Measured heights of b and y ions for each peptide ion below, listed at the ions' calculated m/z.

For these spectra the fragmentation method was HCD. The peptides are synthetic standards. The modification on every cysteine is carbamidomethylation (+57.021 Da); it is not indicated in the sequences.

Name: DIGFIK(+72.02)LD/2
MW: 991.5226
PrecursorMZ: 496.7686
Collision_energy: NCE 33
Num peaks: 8
134.045 78 y1
229.118 93 b2
247.129 56 y2
286.140 100 b3
433.208 92 b4
447.245 33 y3
546.292 30 b5
746.408 8 b6

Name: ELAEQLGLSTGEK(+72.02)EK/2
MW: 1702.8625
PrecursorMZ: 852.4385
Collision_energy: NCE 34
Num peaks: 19
147.113 8 y1
243.134 27 b2
276.155 7 y2
314.171 13 b3
443.214 5 b4
476.271 25 y3
571.272 5 b5
605.314 5 y4
662.336 23 y5
684.356 5 b6
741.378 2 b7
763.383 28 y6
850.415 62 y7
963.499 18 y8
1020.521 100 y9
1133.605 45 y10
1261.663 9 y11
1390.706 8 y12
1461.743 9 y13

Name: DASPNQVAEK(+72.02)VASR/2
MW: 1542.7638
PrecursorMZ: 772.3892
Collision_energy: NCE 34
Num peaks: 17
175.119 23 y1
187.071 14 b2
262.151 10 y2
274.103 5 b3
333.188 20 y3
432.257 17 y4
613.258 2 b6
632.373 21 y5
635.841 17 y11 2+
679.357 2 y12 2+
712.326 3 b7
761.415 22 y6
832.452 100 y7
931.521 45 y8
1059.579 22 y9
1173.622 21 y10
1270.675 23 y11

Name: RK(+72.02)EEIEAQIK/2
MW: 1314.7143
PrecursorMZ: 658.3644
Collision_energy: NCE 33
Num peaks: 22
147.113 31 y1
260.197 28 y2
357.224 2 b2
364.701 5 b5 2+
388.255 4 y3
429.222 19 b6 2+
459.293 15 y4
464.740 11 b7 2+
486.267 4 b3
528.770 2 b8 2+
585.312 2 b9 2+
588.335 3 y5
615.310 18 b4
701.419 2 y6
728.394 24 b5
830.462 3 y7
857.436 63 b6
928.473 51 b7
959.504 1 y8
1056.532 100 b8
1159.620 1 y9
1169.616 24 b9

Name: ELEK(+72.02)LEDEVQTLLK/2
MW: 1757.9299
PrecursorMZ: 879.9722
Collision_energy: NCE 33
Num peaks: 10
147.113 38 y1
243.134 42 b2
260.197 19 y2
373.281 18 y3
474.329 31 y4
602.387 29 y5
945.525 48 y8
1074.568 100 y9
1187.652 93 y10
1387.768 23 y11

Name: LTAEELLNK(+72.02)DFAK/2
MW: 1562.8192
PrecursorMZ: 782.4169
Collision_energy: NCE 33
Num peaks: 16
147.113 41 y1
215.139 41 b2
218.150 16 y2
365.218 21 y3
415.219 17 b4
480.245 46 y4
544.261 13 b5
657.345 12 b6
680.361 39 y5
794.404 100 y6
907.488 99 y7
1020.572 71 y8
1149.615 53 y9
1278.658 31 y10
1349.695 52 y11
1450.742 12 y12